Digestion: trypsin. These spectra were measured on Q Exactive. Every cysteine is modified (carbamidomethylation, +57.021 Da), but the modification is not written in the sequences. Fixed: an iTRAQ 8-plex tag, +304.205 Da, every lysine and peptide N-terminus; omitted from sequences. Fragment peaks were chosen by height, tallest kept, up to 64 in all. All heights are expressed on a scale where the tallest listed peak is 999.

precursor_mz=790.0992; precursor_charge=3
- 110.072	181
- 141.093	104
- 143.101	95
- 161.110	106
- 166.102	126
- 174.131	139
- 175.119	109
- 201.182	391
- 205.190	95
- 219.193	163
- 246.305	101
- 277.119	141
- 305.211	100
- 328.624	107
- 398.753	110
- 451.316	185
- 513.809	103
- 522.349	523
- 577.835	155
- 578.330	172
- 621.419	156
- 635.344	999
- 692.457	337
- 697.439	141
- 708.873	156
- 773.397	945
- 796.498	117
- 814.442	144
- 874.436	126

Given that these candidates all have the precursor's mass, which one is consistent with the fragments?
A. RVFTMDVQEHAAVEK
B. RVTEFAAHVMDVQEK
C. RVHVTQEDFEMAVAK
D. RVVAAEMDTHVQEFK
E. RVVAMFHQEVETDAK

Selected: C, RVHVTQEDFEMAVAK. Matching b and y ions: 1 for A, 1 for B, 12 for C, 1 for D and 2 for E.

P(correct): 99%
Peak identities: immonium H (110.07), internal FE (277.12), cleaved tag (305.21), b4^2 (398.75), y1 (451.32), y2 (522.35), b7^2 (577.84), y3 (621.42), b8^2 (635.34), y4 (692.46), b3 (697.44), b9^2 (708.87), b10^2 (773.40), b4 (796.50), b12^2 (874.44)